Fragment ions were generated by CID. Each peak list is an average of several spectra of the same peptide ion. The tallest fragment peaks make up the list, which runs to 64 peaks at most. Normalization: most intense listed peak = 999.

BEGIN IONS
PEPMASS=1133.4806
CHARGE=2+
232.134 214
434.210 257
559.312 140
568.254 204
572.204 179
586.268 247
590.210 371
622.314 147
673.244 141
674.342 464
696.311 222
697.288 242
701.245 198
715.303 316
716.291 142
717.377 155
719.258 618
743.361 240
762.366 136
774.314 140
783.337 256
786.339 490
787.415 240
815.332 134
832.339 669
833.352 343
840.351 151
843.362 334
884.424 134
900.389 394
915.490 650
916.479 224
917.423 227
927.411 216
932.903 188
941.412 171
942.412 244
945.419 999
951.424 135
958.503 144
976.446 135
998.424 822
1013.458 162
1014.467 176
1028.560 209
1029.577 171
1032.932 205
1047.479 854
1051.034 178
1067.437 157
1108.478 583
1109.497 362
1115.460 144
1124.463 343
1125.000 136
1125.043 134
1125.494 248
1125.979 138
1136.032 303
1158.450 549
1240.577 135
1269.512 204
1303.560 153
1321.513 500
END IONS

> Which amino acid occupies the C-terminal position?
R = arginine.

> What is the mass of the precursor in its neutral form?
Result 2264.947 Da; calc: (m/z − 1.00728) × 2.

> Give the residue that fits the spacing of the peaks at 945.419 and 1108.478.
The observed gap, 163.059, agrees with the residue mass of tyrosine (Y), 163.063.

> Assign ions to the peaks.
y2+ at 232.134, y4+ at 434.210, b6-H2O+ at 572.204, b6+ at 590.210, y6+ at 696.311, b7-H2O+ at 701.245, b7+ at 719.258, y7+ at 783.337, b8+ at 832.339, b8+ isotope at 833.352, a9+ at 917.423, b9-H2O+ at 927.411, y9+ at 941.412, b9+ at 945.419, y17-H2O++ at 951.424, y10+ at 998.424, y20-NH3++ at 1067.437, b10+ at 1108.478, b10+ isotope at 1109.497, p-H2O++ at 1124.463, y11+ at 1158.450, y12+ at 1321.513

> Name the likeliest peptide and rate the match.
DSGSGWELLYC(+57.02)GGTSFDAMGR
Match probability: 99%

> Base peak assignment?
Ion b9+ is the peak at m/z 945.419: the first 9 residues (DSGSGWELL), charge 1+.